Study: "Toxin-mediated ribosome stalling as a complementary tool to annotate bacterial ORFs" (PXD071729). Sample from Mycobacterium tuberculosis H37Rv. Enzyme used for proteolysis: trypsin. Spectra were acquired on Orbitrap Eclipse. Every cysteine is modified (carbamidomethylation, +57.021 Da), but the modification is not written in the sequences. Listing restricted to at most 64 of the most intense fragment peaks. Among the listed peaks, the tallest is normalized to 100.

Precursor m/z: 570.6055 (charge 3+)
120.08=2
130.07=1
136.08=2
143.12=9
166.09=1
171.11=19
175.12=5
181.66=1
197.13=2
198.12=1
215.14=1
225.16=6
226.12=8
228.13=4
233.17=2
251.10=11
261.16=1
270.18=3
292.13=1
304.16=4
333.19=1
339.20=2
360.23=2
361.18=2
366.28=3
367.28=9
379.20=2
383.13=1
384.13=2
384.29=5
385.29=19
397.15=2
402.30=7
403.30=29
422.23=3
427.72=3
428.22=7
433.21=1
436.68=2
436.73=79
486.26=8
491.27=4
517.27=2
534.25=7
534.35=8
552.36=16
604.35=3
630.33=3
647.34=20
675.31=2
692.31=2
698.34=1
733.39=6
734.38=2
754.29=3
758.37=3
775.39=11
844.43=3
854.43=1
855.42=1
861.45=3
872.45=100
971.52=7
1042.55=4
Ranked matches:
1. AGVVPPAEEDDPAEWK - 0.90
Modified residues: none | Chemical formula: C76H112N18O27 | Monoisotopic mass: 1708.7944 Da | Bonds covered: 4 of 15 | Protein: Adenosylhomocysteinase (ahcY, P9WGV3) | Position in protein: 173-188 | Organism: Mycobacterium tuberculosis | Neutral mass: 1708.795 Da | Order not shown by the fragments: A1-V3, P5-D11, P12-E14, W15-K16
Fragment annotation: 228.13 is b3; 333.19 is y2; 630.33 is y5; 692.31 is y12++
Likely also present: VAVPQLTEER, charge 2, m/z 571.31; its peaks: 171.11 is b2; 175.12 is y1; 270.18 is b3; 304.16 is y2; 534.25 is y4; 647.34 is y5; 775.39 is y6; 872.45 is y7; 971.52 is y8; 1042.55 is y9